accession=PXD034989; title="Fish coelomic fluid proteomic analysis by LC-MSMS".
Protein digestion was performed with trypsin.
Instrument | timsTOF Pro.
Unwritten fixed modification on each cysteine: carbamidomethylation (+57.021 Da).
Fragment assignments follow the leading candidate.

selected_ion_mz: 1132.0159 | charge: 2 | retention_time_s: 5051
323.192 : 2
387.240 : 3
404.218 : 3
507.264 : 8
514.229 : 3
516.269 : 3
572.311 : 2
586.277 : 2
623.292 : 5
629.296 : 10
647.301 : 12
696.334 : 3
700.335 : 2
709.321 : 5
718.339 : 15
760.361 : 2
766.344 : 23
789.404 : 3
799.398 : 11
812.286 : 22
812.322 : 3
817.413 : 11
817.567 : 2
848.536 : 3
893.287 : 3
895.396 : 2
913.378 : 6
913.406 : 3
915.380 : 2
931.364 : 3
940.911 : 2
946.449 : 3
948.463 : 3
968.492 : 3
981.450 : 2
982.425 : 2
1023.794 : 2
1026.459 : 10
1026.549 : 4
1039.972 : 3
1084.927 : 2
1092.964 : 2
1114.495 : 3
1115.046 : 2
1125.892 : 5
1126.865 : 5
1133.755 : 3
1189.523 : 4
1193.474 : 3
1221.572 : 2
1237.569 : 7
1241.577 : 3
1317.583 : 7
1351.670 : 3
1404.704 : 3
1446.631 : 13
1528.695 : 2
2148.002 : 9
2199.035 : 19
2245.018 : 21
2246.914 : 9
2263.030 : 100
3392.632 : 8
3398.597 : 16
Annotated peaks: {"507.264": "y(4)", "629.296": "b(6)-H2O", "647.301": "b(6)", "700.335": "b(7)-H2O", "709.321": "y(6)", "718.339": "b(7)", "766.344": "y(7)", "799.398": "b(8)-H2O", "817.413": "b(8)", "913.378": "y(8)", "946.449": "b(9)", "982.425": "y(17)^2", "1026.459": "y(9)", "1189.523": "y(10)", "1237.569": "b(11)", "1317.583": "y(11)", "1446.631": "y(12)", "2263.030": "precursor"}
Sequence: SVLSEMAVEQYLM[Oxidation]GSDANFR (almost certain)
PTMs: oxidation on M13
Elemental formula: C96H151N25O34S2
Monoisotopic mass: 2262.0297 Da
Mass error: -5.5 ppm
Share of listed intensity explained: 54%
Backbone bonds with an ion: 11 of 19
Measured neutral mass: 2262.017 Da